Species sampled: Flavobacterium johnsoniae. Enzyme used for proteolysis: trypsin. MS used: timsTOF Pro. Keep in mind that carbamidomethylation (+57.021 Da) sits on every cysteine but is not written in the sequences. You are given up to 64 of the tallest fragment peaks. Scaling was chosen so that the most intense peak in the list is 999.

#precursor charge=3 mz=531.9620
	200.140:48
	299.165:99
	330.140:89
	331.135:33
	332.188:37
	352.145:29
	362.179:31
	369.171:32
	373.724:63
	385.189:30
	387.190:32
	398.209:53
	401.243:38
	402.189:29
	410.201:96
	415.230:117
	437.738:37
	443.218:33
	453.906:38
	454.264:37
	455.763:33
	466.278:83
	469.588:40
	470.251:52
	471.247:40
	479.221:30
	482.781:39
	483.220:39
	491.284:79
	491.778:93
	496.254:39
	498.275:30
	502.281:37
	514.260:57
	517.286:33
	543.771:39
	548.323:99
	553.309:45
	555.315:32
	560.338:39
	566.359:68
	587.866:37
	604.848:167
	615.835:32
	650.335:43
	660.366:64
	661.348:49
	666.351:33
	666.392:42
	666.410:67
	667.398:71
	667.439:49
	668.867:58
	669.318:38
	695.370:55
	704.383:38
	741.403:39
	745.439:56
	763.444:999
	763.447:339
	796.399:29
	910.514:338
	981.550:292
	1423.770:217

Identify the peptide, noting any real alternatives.
* GISQNIAFPTVYKR (confidence 99%)

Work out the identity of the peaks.
mz,ion
466.28,y3 +YKR
666.39,y5 +TV
763.45,y6 +P
910.51,y7 +F
455.76,y7 2+
981.55,y8 +A
491.28,y8 2+
604.85,y10 2+ +NI
668.87,y11 2+ +Q
1423.77,y12 +S
548.32,y4-NH3
745.44,y6-H2O
660.37,y11-NH3 2+
369.17,b4-NH3
483.22,b5-NH3
666.35,b7-H2O
330.14,internal SQN

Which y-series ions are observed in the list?
y3, y5, y6, y7, y8, y10, y11 and y12.